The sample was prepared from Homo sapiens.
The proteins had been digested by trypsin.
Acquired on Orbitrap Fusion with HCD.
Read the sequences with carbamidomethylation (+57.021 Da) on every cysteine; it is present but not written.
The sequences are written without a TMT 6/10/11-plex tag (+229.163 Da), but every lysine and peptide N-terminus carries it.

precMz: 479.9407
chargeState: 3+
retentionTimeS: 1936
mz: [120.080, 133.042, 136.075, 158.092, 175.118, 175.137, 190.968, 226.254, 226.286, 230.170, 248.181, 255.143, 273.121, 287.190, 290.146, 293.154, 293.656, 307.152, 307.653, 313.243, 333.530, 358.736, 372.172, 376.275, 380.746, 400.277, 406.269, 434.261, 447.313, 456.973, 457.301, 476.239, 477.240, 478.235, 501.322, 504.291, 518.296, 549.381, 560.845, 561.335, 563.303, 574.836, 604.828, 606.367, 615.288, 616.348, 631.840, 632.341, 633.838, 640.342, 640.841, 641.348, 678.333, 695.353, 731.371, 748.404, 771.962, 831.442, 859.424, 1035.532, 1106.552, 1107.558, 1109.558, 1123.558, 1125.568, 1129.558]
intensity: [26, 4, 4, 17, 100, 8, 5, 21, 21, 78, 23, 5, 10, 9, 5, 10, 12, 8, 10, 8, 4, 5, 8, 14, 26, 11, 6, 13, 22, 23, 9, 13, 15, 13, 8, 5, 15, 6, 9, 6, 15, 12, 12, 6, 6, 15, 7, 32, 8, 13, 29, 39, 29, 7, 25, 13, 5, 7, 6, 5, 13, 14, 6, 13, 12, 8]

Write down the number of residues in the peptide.
The peptide has 8 residues.

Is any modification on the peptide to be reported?
No modifications to list.

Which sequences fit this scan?
GFEDKLDR, probability 0.99

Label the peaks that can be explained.
m/z 120.080: immonium F
m/z 158.092: y1-NH3
m/z 175.118: y1
m/z 230.170: tag ion
m/z 273.121: y2-NH3
m/z 287.190: b1
m/z 290.146: y2
m/z 380.746: y4²⁺
m/z 406.269: a2
m/z 434.261: b2
m/z 518.296: b5²⁺
m/z 563.303: b3
m/z 574.836: b6²⁺
m/z 632.341: b7²⁺
m/z 678.333: b4

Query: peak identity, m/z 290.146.
Assignment for m/z 290.146: y2, i.e. the last 2 residues (DR), charge 1+.

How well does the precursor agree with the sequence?
-1.8 ppm, based on a calculated m/z of 479.9416.